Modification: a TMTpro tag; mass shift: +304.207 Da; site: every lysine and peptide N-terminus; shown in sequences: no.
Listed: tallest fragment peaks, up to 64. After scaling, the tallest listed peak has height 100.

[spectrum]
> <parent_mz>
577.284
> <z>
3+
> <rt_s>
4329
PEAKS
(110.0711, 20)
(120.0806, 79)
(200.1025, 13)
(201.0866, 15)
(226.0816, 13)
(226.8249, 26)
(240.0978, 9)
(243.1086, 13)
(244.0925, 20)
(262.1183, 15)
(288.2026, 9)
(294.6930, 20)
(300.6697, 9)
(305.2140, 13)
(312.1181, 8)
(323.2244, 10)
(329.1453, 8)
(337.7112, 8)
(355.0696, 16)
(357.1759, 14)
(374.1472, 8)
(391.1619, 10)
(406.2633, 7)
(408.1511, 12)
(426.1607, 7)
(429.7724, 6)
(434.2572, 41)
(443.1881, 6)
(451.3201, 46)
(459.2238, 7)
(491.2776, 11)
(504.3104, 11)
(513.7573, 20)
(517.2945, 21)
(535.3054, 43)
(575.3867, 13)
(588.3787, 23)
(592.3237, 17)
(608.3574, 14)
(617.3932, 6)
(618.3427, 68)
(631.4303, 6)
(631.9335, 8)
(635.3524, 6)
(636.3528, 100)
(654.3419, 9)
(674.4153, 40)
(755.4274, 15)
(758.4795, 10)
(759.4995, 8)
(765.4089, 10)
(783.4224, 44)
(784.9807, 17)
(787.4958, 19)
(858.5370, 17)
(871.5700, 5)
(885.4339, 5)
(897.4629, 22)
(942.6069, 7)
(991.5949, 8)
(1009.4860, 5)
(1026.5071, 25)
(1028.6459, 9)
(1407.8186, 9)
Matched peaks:
636.3528: b3
120.0806: imm. F
618.3427: b3-H2O
783.4224: b4
535.3054: b2
434.2572: b1
1026.5071: b6
897.4629: b5
517.2945: b2-H2O
244.0925: int NE
262.1183: int FN
755.4274: a4
201.0866: y2-NH3
357.1759: int NEL
608.3574: a3
200.1025: y2-H2O
226.0816: int NE-H2O
243.1086: int NQ
305.2140: cleaved tag
765.4089: b4-H2O
391.1619: int FNE
329.1453: y3-NH3
374.1472: int MNQ
406.2633: a1
443.1881: y4-NH3
1009.4860: b6-NH3
Likeliest peptide: ETTFNELMNQQA - 99%
Modified residues: only the fixed ones
Share of listed intensity explained: 57%
Bonds covered: 6 of 11
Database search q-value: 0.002

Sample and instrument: The sample was digested using trypsin. The mass spectrometer used for acquisition was Orbitrap Fusion Lumos.